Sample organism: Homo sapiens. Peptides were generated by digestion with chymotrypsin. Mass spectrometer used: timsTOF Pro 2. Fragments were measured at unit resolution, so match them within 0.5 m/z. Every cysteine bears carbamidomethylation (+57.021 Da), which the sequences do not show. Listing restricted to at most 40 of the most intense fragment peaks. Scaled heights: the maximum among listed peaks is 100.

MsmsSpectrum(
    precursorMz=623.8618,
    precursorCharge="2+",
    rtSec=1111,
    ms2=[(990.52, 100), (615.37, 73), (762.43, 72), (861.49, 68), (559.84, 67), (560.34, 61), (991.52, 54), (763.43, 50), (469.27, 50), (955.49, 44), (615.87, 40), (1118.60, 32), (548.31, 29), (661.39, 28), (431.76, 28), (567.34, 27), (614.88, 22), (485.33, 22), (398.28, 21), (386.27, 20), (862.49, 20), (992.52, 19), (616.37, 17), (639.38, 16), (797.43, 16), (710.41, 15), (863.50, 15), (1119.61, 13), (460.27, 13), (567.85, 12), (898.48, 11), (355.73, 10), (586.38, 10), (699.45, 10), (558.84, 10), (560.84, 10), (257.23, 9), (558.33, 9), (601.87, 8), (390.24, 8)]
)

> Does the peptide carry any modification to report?
No, none.

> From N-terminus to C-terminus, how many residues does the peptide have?
Residue count: 10.

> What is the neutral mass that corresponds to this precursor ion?
1245.709 Da, the result of (m/z minus 1.00728) times 2.

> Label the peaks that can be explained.
b2: 257.23
b3: 386.27
b4: 485.33
y4: 548.31
a5 or b9++: 558.33
y9++: 559.84
b5: 586.38
precursor-H2O++: 614.88
y5: 661.39
b6: 699.45
y6: 762.43
y7: 861.49
y7 M+1: 862.49
y8: 990.52
y8 M+1: 991.52
y9: 1118.60
y9 M+1: 1119.61

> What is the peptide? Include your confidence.
* KKEVTLERML, 0.99